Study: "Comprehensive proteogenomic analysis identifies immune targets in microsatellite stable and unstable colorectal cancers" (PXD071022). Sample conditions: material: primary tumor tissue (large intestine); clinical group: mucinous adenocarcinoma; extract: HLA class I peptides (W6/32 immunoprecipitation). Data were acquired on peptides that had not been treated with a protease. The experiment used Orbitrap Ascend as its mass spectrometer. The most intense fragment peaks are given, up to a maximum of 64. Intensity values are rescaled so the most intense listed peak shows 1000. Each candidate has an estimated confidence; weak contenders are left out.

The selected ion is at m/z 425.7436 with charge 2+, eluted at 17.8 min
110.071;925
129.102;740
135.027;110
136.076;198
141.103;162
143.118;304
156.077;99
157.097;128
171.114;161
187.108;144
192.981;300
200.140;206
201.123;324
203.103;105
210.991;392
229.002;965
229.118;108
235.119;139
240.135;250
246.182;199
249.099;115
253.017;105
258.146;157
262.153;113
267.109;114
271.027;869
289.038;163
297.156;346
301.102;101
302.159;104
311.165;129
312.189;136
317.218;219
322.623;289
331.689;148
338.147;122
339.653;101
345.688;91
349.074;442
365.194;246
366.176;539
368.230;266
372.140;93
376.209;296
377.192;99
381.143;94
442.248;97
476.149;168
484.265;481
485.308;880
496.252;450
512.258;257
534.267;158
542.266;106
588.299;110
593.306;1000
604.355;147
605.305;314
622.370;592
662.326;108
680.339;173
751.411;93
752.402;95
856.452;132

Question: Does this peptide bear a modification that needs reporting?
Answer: None to report.

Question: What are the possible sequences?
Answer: VEHPAAKV - very high

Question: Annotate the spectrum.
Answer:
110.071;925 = immonium H
129.102;740 = ?
135.027;110 = ?
136.076;198 = ?
141.103;162 = ?
143.118;304 = ?
156.077;99 = ?
157.097;128 = ?
171.114;161 = ?
187.108;144 = ?
192.981;300 = ?
200.140;206 = ?
201.123;324 = a2
203.103;105 = ?
210.991;392 = ?
229.002;965 = ?
229.118;108 = b2
235.119;139 = ?
240.135;250 = internal-PAA
246.182;199 = y2
249.099;115 = ?
253.017;105 = ?
258.146;157 = ?
262.153;113 = ?
267.109;114 = ?
271.027;869 = ?
289.038;163 = ?
297.156;346 = ?
301.102;101 = ?
302.159;104 = ?
311.165;129 = ?
312.189;136 = ?
317.218;219 = y3
322.623;289 = ?
331.689;148 = ?
338.147;122 = ?
339.653;101 = ?
345.688;91 = ?
349.074;442 = ?
365.194;246 = ?
366.176;539 = b3
368.230;266 = internal-PAAK
372.140;93 = ?
376.209;296 = y7++
377.192;99 = internal-HPAA
381.143;94 = ?
442.248;97 = ?
476.149;168 = ?
484.265;481 = ?
485.308;880 = y5
496.252;450 = ?
512.258;257 = ?
534.267;158 = b5
542.266;106 = ?
588.299;110 = ?
593.306;1000 = ?
604.355;147 = ?
605.305;314 = b6
622.370;592 = y6
662.326;108 = ?
680.339;173 = ?
751.411;93 = y7
752.402;95 = ?
856.452;132 = ?

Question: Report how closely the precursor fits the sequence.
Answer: The m/z should be 425.7427 in theory, so the error is +2.1 ppm.

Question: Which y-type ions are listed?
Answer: y2, y3, y5, y6 and y7.

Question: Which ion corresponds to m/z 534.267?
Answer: The ion b5 gives the peak at m/z 534.267; it corresponds to the first 5 residues (VEHPA), charge 1+.

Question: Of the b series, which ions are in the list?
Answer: b2, b3, b5 and b6.